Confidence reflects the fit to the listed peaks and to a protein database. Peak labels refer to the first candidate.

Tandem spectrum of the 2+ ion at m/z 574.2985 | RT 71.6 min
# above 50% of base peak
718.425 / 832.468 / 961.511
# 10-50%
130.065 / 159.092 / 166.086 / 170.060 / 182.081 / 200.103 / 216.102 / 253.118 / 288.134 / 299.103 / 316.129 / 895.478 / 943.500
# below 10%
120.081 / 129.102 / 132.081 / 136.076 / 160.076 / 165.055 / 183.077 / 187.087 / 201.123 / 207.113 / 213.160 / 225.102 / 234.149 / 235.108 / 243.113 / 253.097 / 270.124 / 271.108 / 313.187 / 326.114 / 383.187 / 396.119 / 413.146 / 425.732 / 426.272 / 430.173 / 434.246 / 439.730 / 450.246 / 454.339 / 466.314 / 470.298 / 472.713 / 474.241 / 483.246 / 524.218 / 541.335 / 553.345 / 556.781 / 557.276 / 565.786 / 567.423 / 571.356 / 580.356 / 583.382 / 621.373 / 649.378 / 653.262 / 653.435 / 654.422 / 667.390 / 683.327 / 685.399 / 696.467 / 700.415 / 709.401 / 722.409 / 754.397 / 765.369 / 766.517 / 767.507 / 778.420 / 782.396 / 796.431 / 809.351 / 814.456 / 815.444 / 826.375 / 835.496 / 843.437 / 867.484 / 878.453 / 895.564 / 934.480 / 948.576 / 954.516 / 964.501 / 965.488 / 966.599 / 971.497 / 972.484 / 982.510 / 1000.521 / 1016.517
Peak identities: 166.09 y1, 253.12 y2, 621.37 y5, 718.43 y6, 832.47 y7, 961.51 y8, 316.13 b2, 430.17 b3, 683.33 b5, 782.40 b6, 895.48 b7, 982.51 b8, 235.11 y2-H2O, 700.42 y6-H2O, 814.46 y7-H2O, 815.44 y7-NH3, 943.50 y8-H2O, 413.15 b3-NH3, 765.37 b6-NH3, 383.19 b6-NH3++, 878.45 b7-NH3, 439.73 b7-NH3++, 964.50 b8-H2O, 965.49 b8-NH3, 483.25 b8-NH3++, 288.13 a2, 754.40 a6, 867.48 a7, 954.52 a8, 565.79 precursor-NH3++, 201.12 internal-LS, 213.16 internal-VL, 466.31 internal-PRVL, 553.35 internal-PRVLS, 120.08 immonium F, 159.09 immonium W
Likeliest peptide: WENPRVLSF (almost certain, 99%)
Mods: none; Calculated mass: 1146.5822 Da; Intensity explained: 63%; Backbone bonds with an ion: 8 of 8; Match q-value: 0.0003; Order not fixed by the main ion series: none
Probably mixed in: AQILKVIEAY (2+, m/z 574.34): 182.08 y1, 200.10 b2, 313.19 b3, 426.27 b4, 653.44 b6, 722.41 y6, 766.52 b7, 835.50 y7, 895.56 b8, 948.58 y8, 966.60 b9

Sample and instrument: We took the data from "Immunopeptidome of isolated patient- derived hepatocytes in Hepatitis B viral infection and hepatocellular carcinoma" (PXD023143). The sample comes from Homo sapiens. Sample details: extract: HLA-I bound peptides (immunoprecipitation). The peptides were not produced by a protease digestion step. Fragmentation: HCD; instrument: Orbitrap Fusion Lumos.